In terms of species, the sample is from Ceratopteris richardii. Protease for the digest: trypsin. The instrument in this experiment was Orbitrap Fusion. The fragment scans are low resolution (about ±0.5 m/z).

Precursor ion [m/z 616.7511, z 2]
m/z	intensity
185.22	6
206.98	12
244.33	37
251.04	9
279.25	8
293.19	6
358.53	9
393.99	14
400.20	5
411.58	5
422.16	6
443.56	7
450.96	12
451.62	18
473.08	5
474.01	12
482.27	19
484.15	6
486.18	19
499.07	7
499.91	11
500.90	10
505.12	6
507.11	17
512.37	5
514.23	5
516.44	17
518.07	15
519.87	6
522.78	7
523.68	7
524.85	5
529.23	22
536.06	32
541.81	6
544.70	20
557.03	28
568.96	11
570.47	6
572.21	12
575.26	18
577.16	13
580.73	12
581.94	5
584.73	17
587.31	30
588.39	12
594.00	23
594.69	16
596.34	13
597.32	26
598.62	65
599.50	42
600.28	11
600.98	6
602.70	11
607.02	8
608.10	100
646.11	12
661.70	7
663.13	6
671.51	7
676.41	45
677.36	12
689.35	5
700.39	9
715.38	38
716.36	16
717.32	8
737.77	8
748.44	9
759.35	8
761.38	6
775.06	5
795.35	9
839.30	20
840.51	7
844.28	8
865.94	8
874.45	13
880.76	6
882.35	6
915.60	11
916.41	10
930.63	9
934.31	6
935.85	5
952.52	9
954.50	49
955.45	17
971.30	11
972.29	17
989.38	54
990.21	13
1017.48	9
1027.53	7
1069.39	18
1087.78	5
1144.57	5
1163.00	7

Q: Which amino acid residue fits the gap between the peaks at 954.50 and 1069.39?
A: Observed 114.89, residue mass 115.03, matched to aspartate (D).

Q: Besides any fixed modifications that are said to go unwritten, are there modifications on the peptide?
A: None to report.

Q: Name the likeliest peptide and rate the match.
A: YDDYTTDDPK (0.99)

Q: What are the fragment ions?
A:
y2: 244.33
y4: 474.01
y5: 575.26
y6: 676.41
y7: 839.30
y8: 954.50
y9: 1069.39
b2: 279.25
b3: 393.99
b4: 557.03
b6: 759.35
b7: 874.45
b8: 989.38
b8-H2O: 971.30
a2: 251.04
a4: 529.23
prec-H2O^2: 608.10
y6+i: 677.36
y8+i: 955.45
b8+i: 990.21

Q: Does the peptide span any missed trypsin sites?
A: No site was missed.

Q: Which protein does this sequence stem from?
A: Cytochrome P450 (KP509_30G051500, A0A8T2R436), residues 463 to 472 (other genes whose proteins hold it: 1).

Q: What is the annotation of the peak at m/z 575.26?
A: mz=575.26; ion=y5; description=the last 5 residues (TDDPK), charge 1+